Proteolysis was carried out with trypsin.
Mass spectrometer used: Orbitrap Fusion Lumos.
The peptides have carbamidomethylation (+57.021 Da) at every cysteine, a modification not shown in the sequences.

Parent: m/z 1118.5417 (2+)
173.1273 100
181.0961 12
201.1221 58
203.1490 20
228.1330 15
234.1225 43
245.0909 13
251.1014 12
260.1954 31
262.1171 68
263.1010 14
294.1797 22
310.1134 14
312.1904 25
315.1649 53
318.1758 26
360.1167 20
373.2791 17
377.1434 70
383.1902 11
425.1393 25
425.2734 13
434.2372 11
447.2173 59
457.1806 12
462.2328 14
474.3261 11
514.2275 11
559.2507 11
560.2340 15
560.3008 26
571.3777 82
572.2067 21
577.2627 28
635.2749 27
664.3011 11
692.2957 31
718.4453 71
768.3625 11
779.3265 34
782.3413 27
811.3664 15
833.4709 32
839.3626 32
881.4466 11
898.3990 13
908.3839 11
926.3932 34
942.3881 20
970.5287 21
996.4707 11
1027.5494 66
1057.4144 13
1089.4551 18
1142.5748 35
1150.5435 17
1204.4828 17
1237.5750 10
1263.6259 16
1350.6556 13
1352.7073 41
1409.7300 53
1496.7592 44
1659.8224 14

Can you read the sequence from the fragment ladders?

The precursor ion (m/z 1118.5417, charge 2+) has a neutral mass of 2235.069 Da.

Stepping through the y ions from the C-terminus, beginning from water plus a proton (19.018):
y2 260.1954: +241.1776 = a gap (could be K + L/I, in either order)
y3 373.2791: +113.0837 = L/I
y4 474.3261: +101.0470 = T
y5 571.3777: +97.0516 = P
y6 718.4453: +147.0676 = F
y7 833.4709: +115.0256 = D
y8 970.5287: +137.0578 = H
y9 1027.5494: +57.0207 = G
y10 1142.5748: +115.0254 = D
y12 1352.7073: +210.1325 = a gap (could be L/I + P, in either order)
y13 1409.7300: +57.0227 = G
y14 1496.7592: +87.0292 = S
y15 1659.8224: +163.0632 = Y
Spacing between the final y ion and MH+: 576.25 = a stretch of undetermined residues

b ladder as read from the N-terminus, with a proton (1.007) as the base:
b2 201.1221: +200.1148 = a gap (could be L/I + S, or T + V, in either order)
b3 315.1649: +114.0428 = N
b4 462.2328: +147.0679 = F
b5 577.2627: +115.0299 = D

That gives [200.1148 Da]NFDYSG[210.1325 Da]DGHDFPTL[241.1776 Da]; these steps do not settle the rest. Each L may be isoleucine.

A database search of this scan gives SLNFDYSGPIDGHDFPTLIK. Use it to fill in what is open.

SL weighs 200.116, for the gap of 200.1148.
PI weighs 210.137, for the gap of 210.1325.
IK weighs 241.179, for the gap of 241.1776.
Calculated mass 2235.085 Da; observed 2235.069 Da.

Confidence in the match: 99%
Ion assignments: 173.1273 is a2, 201.1221 is b2, 228.1330 is internal LN, 234.1225 is internal NF-CO, 251.1014 is internal YS, 260.1954 is y2, 262.1171 is internal NF, 263.1010 is internal FD, 294.1797 is internal PTL-H2O, 310.1134 is internal DGH, 312.1904 is internal PTL, 315.1649 is b3, 373.2791 is y3, 377.1434 is internal NFD, 383.1902 is internal GPID, 425.1393 is internal DGHD, 425.2734 is internal PTLI, 434.2372 is a4, 457.1806 is internal GHDF, 462.2328 is b4, 474.3261 is y4, 559.2507 is b5-H2O, 560.2340 is b5-NH3, 571.3777 is y5, 577.2627 is b5, 635.2749 is internal PIDGHD, 718.4453 is y6, 833.4709 is y7, 970.5287 is y8, 1027.5494 is y9, 1142.5748 is y10, 1352.7073 is y12, 1409.7300 is y13, 1496.7592 is y14, 1659.8224 is y15